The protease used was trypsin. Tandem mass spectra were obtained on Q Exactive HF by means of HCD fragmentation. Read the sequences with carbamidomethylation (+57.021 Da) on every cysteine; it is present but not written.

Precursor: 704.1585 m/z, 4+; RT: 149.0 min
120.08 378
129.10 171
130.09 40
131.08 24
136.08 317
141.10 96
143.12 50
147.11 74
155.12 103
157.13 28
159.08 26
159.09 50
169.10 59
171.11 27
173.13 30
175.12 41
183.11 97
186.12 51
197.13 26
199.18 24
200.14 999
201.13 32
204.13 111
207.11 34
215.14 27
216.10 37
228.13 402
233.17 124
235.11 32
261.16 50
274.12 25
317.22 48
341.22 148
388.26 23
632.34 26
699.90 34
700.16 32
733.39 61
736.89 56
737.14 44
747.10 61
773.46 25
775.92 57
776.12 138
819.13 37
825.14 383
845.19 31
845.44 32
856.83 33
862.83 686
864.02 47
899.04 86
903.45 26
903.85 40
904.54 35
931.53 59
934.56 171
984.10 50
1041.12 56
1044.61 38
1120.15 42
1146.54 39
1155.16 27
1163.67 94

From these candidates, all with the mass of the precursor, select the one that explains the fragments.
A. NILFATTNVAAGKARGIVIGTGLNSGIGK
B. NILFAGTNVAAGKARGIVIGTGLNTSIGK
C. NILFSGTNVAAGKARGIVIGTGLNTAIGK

C; NILFSGTNVAAGKARGIVIGTGLNTAIGK.

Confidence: 99%
Peak assignments:
147.11 y(1)
204.13 y(2)
317.22 y(3)
388.26 y(4)
773.46 y(8)
931.53 y(10)
1044.61 y(11)
899.04 y(19)++
934.56 y(20)++
984.10 y(21)++
1041.12 y(22)++
1120.15 y(24)++
747.10 y(24)+++
1163.67 y(25)++
776.12 y(25)+++
825.14 y(26)+++
862.83 y(27)+++
228.13 b(2)
341.22 b(3)
632.34 b(6)
733.39 b(7)
129.10 y(1)-H2O
130.09 y(1)-NH3
186.12 y(2)-H2O
1155.16 y(25)-NH3++
200.14 a(2)
699.90 precursor-NH3++++
131.08 int. GT-CO
143.12 int. VA-CO
159.08 int. GT
171.11 int. VA
207.11 int. FS-CO
216.10 int. TN
233.17 int. LF-CO
235.11 int. FS
261.16 int. LF
120.08 immonium F
700.16 precursor-NH3++++ isotope